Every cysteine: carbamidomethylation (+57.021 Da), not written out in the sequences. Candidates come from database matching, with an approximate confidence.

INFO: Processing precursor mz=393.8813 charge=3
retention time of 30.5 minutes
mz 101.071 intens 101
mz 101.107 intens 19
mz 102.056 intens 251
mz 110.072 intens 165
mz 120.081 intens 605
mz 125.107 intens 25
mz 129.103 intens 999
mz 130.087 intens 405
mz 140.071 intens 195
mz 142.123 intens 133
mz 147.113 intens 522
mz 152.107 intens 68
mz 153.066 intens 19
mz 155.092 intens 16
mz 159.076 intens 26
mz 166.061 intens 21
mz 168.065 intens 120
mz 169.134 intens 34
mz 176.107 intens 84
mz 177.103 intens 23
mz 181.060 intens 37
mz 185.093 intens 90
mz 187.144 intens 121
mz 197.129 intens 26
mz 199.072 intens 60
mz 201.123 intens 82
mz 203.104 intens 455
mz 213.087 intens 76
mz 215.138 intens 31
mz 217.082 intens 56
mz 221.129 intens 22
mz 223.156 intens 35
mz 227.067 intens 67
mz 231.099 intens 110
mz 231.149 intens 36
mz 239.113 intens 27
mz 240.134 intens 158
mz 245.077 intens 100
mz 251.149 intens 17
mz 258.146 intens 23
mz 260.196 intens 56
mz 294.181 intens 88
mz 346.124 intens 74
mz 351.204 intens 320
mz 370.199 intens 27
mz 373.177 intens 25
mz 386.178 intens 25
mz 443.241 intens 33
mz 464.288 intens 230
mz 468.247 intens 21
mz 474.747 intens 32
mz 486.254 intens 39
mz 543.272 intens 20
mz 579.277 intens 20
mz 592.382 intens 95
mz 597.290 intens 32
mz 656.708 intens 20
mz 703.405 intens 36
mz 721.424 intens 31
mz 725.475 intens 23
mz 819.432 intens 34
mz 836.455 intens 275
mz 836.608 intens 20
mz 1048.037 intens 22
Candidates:
* LTEDEKIGFK (confidence 0.99)
Modifications: none
Elemental formula: C53H86N12O18
Calculated mass: 1178.6183 Da
Mass error: +3.2 ppm
Bond coverage: 8 of 9
Protein match: Chaperonin GroEL (groEL, A0AA87TFM2)
Order not fixed by the main ion series: L1-T2
Matched peaks:
ion	m/z
y1-H2O	129.103
immonium F	120.081
y1	147.113
internal TE-CO	203.104
y1-NH3	130.087
y3	351.204
y7	836.455
immonium E	102.056
y4	464.288
internal EK-H2O	240.134
a2	187.144
internal TE	231.099
internal ED	245.077
y5	592.382
y2	294.181
y3++	176.107
internal TE-H2O	213.087
internal TED	346.124
internal ED-H2O	227.067
internal ED-CO	217.082
internal DEKI	486.254
y7-NH3	819.432
b2	215.138
y6	721.424
b2-H2O	197.129
internal EK	258.146
immonium K	101.107

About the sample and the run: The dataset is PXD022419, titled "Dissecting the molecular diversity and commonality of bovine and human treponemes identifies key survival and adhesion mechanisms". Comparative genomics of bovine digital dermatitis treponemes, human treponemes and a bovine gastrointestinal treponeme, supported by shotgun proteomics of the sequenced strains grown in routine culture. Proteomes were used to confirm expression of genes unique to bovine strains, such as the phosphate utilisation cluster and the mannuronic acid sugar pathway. The sample: material: cell pellet. Protein digestion was performed with trypsin. The experiment used Q Exactive as its mass spectrometer.